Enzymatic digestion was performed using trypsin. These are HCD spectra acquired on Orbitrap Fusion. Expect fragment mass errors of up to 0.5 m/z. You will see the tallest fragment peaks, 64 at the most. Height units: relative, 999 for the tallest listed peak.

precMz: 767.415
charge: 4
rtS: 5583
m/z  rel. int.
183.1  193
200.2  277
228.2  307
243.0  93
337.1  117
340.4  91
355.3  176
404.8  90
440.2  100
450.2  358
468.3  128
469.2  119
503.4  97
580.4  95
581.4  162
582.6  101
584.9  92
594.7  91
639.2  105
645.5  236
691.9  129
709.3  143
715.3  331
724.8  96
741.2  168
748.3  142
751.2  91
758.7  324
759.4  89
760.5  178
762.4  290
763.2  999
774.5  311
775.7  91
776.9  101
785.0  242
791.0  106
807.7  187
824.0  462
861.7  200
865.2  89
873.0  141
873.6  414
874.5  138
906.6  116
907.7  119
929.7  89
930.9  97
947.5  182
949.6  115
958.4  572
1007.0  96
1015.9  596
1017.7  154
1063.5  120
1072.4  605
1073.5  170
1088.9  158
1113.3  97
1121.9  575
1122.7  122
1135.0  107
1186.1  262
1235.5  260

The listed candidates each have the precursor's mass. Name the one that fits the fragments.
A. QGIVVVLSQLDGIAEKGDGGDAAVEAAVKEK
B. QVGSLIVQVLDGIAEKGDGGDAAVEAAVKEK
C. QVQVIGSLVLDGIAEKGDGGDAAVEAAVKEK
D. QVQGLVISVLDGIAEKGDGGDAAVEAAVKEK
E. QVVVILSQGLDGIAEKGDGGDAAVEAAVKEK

B fits best. Counting the matched b and y ions gives 16 for A, 24 for B, 19 for C, 20 for D and 18 for E.

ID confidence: 0.99
Identified fragments:
| m/z | ion |
|---|---|
| 503.4 | y4 |
| 645.5 | y6 |
| 774.5 | y7 |
| 873.6 | y8 |
| 873.0 | y18 2+ |
| 929.7 | y19 2+ |
| 958.4 | y20 2+ |
| 1015.9 | y21 2+ |
| 1072.4 | y22 2+ |
| 715.3 | y22 3+ |
| 1121.9 | y23 2+ |
| 1235.5 | y25 2+ |
| 824.0 | y25 3+ |
| 947.5 | y29 3+ |
| 228.2 | b2 |
| 468.3 | b5-NH3 |
| 580.4 | b6-H2O |
| 581.4 | b6-NH3 |
| 906.6 | b9-H2O |
| 1017.7 | b21-H2O 2+ |
| 200.2 | a2 |
| 763.2 | p-H2O 4+ |
| 874.5 | y8 13C |